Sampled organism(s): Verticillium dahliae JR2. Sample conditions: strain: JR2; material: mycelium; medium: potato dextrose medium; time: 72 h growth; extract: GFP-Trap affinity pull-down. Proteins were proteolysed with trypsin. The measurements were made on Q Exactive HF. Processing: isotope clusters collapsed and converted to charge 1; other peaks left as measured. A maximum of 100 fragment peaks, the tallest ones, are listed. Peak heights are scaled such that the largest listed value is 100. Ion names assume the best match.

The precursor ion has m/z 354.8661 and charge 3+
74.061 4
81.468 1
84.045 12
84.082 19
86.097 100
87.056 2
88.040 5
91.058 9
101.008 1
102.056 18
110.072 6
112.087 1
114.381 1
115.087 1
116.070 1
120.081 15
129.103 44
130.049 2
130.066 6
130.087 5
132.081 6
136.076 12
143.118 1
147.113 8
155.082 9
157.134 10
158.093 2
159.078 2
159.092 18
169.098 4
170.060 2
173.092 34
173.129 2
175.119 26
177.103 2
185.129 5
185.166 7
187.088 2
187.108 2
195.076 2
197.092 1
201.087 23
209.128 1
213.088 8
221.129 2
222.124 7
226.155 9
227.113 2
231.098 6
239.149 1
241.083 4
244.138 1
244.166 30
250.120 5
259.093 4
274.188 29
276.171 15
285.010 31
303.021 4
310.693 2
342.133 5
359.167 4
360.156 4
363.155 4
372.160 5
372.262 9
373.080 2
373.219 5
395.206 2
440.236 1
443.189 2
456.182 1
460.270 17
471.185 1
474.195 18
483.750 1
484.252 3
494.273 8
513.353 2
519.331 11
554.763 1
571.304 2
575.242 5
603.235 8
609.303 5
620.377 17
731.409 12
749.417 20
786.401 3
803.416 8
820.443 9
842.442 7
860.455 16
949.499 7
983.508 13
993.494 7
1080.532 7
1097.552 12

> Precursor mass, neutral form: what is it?
1061.576 Da, calculated as (m/z − 1.00728) × 3.

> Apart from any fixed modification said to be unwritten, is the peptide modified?
The answer is no.

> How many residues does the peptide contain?
Its length is 9 residues.

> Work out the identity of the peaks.
147.113 y1, 74.061 y1++, 244.166 y2, 372.262 y3, 519.331 y4, 620.377 y5, 310.693 y5++, 749.417 y6, 949.499 y8, 185.129 b2, 129.103 y1-H2O, 130.087 y1-NH3, 226.155 y2-H2O, 731.409 y6-H2O, 860.455 y7-H2O, 157.134 a2, 84.045 imm(E-H2O), 84.082 imm(K-NH3), 86.097 imm(L/I), 102.056 imm(E), 120.081 imm(F)

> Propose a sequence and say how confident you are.
LAEETFKPK
Certainty: 0.99

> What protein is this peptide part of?
Calnexin (VDGE_04127, A0A444S2V6), residues 427 to 435 (shared; other genes: 1).